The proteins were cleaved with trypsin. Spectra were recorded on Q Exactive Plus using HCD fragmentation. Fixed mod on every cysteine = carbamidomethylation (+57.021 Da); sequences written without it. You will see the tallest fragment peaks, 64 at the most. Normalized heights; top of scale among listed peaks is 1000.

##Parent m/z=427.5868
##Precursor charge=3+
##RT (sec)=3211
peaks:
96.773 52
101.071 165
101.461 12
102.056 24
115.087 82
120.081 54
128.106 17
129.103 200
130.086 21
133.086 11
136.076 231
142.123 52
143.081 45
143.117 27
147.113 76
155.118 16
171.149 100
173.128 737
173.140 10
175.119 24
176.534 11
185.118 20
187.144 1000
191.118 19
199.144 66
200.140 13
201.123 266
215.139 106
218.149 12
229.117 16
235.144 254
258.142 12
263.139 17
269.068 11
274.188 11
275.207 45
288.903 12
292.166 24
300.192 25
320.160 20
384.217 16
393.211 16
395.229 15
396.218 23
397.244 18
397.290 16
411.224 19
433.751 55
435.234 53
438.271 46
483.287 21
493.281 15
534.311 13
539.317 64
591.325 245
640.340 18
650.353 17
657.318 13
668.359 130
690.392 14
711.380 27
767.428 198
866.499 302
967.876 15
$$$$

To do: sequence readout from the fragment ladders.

Given a precursor m/z of 427.5868 and a charge of 3+, the neutral mass equals 1279.739 Da.

In the y series, reading runs from the C-terminus and begins at water plus a proton (19.018):
y1 147.113: +128.095 = K
y2 275.207: +128.094 = K
y3 438.271: +163.064 = Y
y4 539.317: +101.046 = T
y5 668.359: +129.042 = E
y6 767.428: +99.069 = V
y7 866.499: +99.071 = V
Step from the final y ion to the whole peptide (MH+): 414.25 = a gap (residues unknown)

Reading, N- to C-terminus: <gap 414.25>VVETYKK (unresolved stretches are given as masses).

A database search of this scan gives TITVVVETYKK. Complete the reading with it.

TITV accounts for the 414.25 gap (calc. 414.248).
Calculated mass 1279.739 Da; observed 1279.739 Da.

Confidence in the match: 0.99
Interpreted peaks: a2+ (187.144) | internal TV-CO (173.128) | y7+ (866.499) | internal TV (201.123) | Imm-Y (136.076) | y1-H2O+ (129.103) | y6+ (767.428) | y5+ (668.359) | b2+ (215.139) | internal VV-CO (171.149) | y1+ (147.113) | internal VV (199.144) | y4+ (539.317) | y7++ (433.751) | y3+ (438.271) | y2+ (275.207) | internal TVV (300.192) | internal YK (292.166) | Imm-E (102.056) | y8++ (483.287) | y1-NH3+ (130.086) | b4-H2O+ (397.244) | y5-H2O+ (650.353) | y6++ (384.217) | internal VE (229.117) | internal TYK (393.211)
Further peaks fit a co-eluting peptide: YVGVPYR/2 at m/z 427.23, with y1+ (175.119) | b2+ (263.139) | b3+ (320.160) | y3+ (435.234) | y5+ (591.325) | y6+ (690.392)